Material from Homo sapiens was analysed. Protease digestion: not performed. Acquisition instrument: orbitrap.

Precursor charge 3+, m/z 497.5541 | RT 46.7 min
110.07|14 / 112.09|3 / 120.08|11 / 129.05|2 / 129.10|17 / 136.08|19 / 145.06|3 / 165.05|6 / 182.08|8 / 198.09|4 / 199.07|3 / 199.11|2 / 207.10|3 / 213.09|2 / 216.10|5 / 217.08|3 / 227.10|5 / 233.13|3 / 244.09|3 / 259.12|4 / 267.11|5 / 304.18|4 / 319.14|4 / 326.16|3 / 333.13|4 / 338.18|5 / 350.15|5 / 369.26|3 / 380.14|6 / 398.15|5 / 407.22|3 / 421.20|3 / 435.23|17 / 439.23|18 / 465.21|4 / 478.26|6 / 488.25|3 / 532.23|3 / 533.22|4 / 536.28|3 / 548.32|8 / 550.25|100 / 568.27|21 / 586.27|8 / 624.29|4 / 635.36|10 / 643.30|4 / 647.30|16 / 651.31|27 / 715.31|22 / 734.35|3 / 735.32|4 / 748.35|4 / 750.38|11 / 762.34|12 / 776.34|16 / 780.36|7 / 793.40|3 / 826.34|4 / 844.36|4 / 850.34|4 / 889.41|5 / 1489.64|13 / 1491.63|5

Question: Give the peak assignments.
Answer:
y1	182.08
y2	338.18
y3	439.23
y4	568.27
y5	715.31
y6	844.36
b2	304.18
b4	550.25
b5	647.30
b6	776.34
y5-CH4SO	651.31
y6-CH4SO	780.36
y6-H2O	826.34
b4-H2O	532.23
b4-NH3	533.22
b4-NH3++	267.11
a3	407.22
a6	748.35
internal PE-CO	199.11
internal DP	213.09
internal PE	227.10
R-NH3 immonium	112.09
F immonium	120.08
Y immonium	136.08

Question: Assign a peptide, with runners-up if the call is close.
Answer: RFMDPEM(+15.99)ETRY
Probability: 99%

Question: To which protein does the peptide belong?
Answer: Adenylate cyclase type 3 (ADCY3, O60266), residues 614 to 624.

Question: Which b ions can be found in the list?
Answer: b2, b4, b5 and b6.

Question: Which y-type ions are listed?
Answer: y1, y2, y3, y4, y5 and y6.

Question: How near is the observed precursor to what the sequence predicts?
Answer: The calculated value is m/z 497.5516, and the resulting error is +5.0 ppm.